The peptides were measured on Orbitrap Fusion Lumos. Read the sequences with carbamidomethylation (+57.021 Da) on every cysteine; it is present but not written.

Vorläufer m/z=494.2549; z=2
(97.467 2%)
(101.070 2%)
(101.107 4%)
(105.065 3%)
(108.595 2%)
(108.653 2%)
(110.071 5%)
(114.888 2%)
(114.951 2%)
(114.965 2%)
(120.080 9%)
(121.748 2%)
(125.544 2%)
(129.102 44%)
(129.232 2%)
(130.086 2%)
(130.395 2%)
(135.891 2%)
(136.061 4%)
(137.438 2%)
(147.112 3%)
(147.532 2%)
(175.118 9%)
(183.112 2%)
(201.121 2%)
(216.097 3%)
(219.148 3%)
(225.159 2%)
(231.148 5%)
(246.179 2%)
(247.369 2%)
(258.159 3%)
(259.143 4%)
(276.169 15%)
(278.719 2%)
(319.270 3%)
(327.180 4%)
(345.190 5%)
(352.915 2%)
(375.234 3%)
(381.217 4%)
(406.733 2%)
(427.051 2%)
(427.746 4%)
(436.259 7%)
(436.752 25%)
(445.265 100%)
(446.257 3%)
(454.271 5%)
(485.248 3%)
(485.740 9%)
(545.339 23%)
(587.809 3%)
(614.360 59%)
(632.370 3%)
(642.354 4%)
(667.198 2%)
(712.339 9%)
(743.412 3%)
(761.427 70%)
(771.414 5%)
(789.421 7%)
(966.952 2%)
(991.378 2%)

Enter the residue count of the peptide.
8 residues in total.

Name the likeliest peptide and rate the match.
- KFS(ph)GLSLR - almost certain, 99%

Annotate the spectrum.
ion	m/z
y(1) +R	175.118
y(3) +SL	375.234
y(5) +GL	545.339
y(6) +S(ph)	712.339
b(2) +KF	276.169
y(6)-H3PO4	614.360
y(7)-H3PO4	761.427
y(7)-H3PO4++	381.217
b(2)-H2O	258.159
b(2)-NH3	259.143
b(3)-H3PO4	345.190
a(1)	101.107
prec-H3PO4++	445.265
prec-H2O++	485.248
prec-NH3++	485.740
int(LS-H2O)	183.112
int(LS)	201.121
imm(F)	120.080

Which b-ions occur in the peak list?
b2.

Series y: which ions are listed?
y1, y3, y5 and y6.

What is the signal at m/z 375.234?
The peak at m/z 375.234 is y(3): the last 3 residues (SLR), charge 1+.